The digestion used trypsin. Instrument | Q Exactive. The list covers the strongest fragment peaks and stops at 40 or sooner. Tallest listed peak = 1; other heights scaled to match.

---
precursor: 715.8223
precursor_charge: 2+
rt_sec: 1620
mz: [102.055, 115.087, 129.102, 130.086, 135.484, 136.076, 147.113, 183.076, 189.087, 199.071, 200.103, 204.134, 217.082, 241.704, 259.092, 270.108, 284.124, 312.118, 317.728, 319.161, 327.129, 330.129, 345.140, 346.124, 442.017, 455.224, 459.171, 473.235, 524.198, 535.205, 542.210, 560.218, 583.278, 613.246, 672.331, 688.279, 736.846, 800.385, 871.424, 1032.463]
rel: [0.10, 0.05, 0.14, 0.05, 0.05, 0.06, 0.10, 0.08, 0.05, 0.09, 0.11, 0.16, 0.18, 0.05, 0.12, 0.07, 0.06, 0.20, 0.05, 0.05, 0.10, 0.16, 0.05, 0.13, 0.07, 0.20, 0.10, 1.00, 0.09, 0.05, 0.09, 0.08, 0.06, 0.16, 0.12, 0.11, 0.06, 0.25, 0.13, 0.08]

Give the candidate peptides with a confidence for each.
[+42.0106]-ASEETAGAAQPGDGK 0.99

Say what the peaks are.
ion	m/z
imm. E	102.055
y1-H2O	129.102
y1-NH3	130.086
y1	147.113
b2-H2O	183.076
SE-CO internal	189.087
SE-H2O internal	199.071
AQ internal	200.103
y2	204.134
SE internal	217.082
EE internal	259.092
PGD internal	270.108
b3-H2O	312.118
y3	319.161
PGDG internal	327.129
b3	330.129
SEE internal	346.124
y5-H2O	455.224
b4	459.171
y5	473.235
b5-H2O	542.210
b5	560.218
y6-H2O	583.278
b6-H2O	613.246
y7	672.331
b7	688.279
y9	800.385
y10	871.424

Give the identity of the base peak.
The peak at m/z 473.235 is assigned to y5, which represents the last 5 residues (PGDGK), charge 1+.

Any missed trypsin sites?
There are none.

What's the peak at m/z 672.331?
m/z 672.331 is y7: the last 7 residues (AQPGDGK), charge 1+.

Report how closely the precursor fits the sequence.
Taking 715.8233 as the calculated m/z, the error equals -1.4 ppm.